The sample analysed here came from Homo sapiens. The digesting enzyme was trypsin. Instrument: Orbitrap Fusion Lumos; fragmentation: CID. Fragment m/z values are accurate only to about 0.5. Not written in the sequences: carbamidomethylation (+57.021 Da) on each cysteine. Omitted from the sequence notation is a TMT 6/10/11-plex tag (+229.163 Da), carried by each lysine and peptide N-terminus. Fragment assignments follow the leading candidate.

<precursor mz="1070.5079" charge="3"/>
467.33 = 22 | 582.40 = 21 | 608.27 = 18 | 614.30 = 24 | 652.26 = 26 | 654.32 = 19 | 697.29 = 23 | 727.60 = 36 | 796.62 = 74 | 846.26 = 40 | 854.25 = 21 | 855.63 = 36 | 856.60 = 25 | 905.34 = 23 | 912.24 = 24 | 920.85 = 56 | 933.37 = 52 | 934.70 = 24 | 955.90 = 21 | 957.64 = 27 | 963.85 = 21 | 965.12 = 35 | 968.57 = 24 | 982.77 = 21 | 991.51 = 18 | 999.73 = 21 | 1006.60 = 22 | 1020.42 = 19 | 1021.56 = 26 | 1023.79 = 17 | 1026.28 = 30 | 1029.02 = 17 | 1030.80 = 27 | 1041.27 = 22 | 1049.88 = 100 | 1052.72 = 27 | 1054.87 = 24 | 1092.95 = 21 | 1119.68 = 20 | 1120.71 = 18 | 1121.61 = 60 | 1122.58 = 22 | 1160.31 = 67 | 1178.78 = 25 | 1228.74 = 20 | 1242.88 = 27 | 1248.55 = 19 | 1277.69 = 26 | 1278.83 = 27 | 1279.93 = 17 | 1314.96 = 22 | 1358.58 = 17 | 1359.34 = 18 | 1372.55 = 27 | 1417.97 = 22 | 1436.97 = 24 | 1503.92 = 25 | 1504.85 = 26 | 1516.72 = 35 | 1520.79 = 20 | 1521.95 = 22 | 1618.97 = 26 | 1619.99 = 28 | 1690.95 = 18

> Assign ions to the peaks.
{"y3": 467.33, "y4": 582.40, "y17(3+)": 608.27, "y5": 697.29, "b5": 727.60, "y15(2+)": 796.62, "y16(2+)": 854.25, "b6": 855.63, "b6 M+1": 856.60, "y7": 933.37, "b8": 999.73, "y8": 1020.42, "y19(2+)": 1049.88, "y9": 1121.61, "y9 M+1": 1122.58, "y11": 1277.69, "b24(2+)": 1314.96, "b25(2+)": 1372.55, "b26(2+)": 1436.97, "b12": 1503.92, "b12 M+1": 1504.85, "y14": 1520.79, "y14 M+1": 1521.95, "b13": 1618.97, "b13 M+1": 1619.99}

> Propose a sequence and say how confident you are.
EALALQGSLEFDDAGGEGVTSHVDDEYR, near certain

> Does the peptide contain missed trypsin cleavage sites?
The peptide contains none.

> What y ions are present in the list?
y3, y4, y5, y7, y8, y9, y11, y14, y15, y16, y17 and y19.

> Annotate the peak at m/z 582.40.
The peak at m/z 582.40 is y4: the last 4 residues (DEYR), charge 1+.